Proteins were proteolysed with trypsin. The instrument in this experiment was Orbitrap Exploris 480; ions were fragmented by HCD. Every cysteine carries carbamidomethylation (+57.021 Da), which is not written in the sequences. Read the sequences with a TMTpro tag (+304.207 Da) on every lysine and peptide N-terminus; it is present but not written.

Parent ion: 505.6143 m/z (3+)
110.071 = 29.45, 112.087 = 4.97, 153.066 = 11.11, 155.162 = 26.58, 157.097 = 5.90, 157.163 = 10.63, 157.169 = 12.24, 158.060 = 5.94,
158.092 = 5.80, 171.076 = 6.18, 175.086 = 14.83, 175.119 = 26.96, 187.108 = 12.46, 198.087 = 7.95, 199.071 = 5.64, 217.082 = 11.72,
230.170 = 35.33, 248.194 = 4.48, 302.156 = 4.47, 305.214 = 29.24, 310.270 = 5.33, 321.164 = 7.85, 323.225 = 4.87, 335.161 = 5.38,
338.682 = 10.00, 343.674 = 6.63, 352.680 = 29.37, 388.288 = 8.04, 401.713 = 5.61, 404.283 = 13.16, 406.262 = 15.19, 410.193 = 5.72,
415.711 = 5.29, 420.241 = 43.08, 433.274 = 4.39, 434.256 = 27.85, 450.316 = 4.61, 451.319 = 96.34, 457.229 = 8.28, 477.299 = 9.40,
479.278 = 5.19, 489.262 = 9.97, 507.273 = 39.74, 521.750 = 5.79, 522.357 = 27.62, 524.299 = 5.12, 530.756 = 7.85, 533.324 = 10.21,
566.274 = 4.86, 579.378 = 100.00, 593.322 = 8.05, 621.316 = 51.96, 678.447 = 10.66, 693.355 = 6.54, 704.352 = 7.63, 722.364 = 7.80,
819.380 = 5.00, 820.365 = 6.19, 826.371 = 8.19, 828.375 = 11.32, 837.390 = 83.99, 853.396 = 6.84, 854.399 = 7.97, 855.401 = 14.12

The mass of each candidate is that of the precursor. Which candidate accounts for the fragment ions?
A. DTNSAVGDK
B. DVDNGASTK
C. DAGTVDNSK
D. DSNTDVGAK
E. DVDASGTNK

Candidate D: DSNTDVGAK. Matched b and y ions by option: 3 for A, 2 for B, 2 for C, 9 for D and 2 for E.

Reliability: almost certain, 99%
Interpreted peaks: 157.097 (int(VG)), 199.071 (int(TD-H2O)), 217.082 (int(TD)), 305.214 (intact tag), 420.241 (b1), 451.319 (y1), 479.278 (a2), 489.262 (b2-H2O), 507.273 (b2), 522.357 (y2), 579.378 (y3), 593.322 (a3), 621.316 (b3), 678.447 (y4), 704.352 (b4-H2O), 722.364 (b4), 819.380 (b5-H2O), 820.365 (b5-NH3), 837.390 (b5)